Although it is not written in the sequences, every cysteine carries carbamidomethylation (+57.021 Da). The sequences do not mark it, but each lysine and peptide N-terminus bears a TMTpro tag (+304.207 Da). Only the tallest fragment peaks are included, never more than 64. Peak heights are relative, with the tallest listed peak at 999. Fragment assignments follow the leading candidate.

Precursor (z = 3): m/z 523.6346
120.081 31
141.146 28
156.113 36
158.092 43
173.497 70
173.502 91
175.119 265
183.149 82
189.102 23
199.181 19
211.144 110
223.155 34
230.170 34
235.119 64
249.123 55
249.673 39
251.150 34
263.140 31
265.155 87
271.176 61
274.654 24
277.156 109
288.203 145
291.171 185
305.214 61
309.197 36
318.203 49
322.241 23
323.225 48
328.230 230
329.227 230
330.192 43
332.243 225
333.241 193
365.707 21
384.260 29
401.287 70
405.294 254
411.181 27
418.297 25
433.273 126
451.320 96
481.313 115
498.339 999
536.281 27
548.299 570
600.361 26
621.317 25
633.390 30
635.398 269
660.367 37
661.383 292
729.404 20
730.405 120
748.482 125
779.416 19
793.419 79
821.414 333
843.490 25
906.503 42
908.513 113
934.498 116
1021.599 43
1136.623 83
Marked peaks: 158.092 is y1-NH3, 175.119 is y1, 183.149 is int(PL-CO), 211.144 is int(PL), 223.155 is int(LH-CO), 235.119 is int(HP), 249.673 is y4 2+, 251.150 is int(LH), 271.176 is y2-NH3, 288.203 is y2, 305.214 is cleaved tag, 318.203 is y5 2+, 384.260 is y3-NH3, 401.287 is y3, 411.181 is int(CLH), 433.273 is b1, 481.313 is y4-NH3, 498.339 is y4, 536.281 is b6 2+, 548.299 is b2, 633.390 is a3, 635.398 is y5, 661.383 is b3, 748.482 is y6, 793.419 is a4, 821.414 is b4, 906.503 is a5, 908.513 is y7, 934.498 is b5, 1021.599 is y8, 1136.623 is y9
First choice: QDLCLHPLIR - 99%
Modifications: only the fixed ones
Chemical formula: C63[13C]7H118N18[15N]2O18S
Source protein: Fucose kinase (Fcsk, A0ABK0LNN2)
Location: 615-624
Organism: Rattus norvegicus
Observed mass: 1567.882 Da
Stretches of unproven order: none

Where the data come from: Sample organism: Rattus norvegicus. Sample conditions: material: whole brain. Digestion protease: trypsin. Acquisition: HCD on Orbitrap Fusion.